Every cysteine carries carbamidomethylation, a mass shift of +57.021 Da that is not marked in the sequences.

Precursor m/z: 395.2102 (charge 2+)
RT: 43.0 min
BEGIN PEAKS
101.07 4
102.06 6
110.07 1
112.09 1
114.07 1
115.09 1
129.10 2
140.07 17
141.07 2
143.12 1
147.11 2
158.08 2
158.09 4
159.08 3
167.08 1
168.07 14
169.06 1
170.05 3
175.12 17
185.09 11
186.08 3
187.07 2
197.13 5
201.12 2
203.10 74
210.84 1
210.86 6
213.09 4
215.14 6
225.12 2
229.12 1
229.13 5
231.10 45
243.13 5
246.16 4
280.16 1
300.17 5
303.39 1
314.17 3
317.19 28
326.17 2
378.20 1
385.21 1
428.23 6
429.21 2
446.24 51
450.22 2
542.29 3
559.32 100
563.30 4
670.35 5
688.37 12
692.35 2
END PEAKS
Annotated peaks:
175.12  y(1)
246.16  y(2)
317.19  y(3)
446.24  y(4)
559.32  y(5)
280.16  y(5)(2+)
688.37  y(6)
231.10  b(2)
158.09  y(1)-NH3
229.13  y(2)-NH3
300.17  y(3)-NH3
428.23  y(4)-H2O
429.21  y(4)-NH3
542.29  y(5)-NH3
670.35  y(6)-H2O
213.09  b(2)-H2O
326.17  b(3)-H2O
203.10  a(2)
215.14  int EI-CO
225.12  int EI-H2O
243.13  int EI
314.17  int IEA
385.21  int IEAA
102.06  E immonium
112.09  R-NH3 immonium
Candidate peptides:
#1 TEIEAAR: very strong
Modifications: none
Chemical formula: C32H56N10O13
Monoisotopic mass: 788.4028 Da
Backbone bonds with an ion: 6 of 6
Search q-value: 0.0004
Termini: one end was not made by the enzyme
Order not shown by the fragments: none

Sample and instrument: Source species: Drosophila melanogaster. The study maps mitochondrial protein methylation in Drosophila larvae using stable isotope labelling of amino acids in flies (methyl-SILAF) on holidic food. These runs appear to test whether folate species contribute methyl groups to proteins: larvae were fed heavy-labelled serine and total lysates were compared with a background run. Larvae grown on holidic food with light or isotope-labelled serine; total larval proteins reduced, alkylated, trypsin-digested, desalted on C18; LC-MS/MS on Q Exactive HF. Proteolysis was carried out with trypsin. The peptide ions were fragmented by HCD.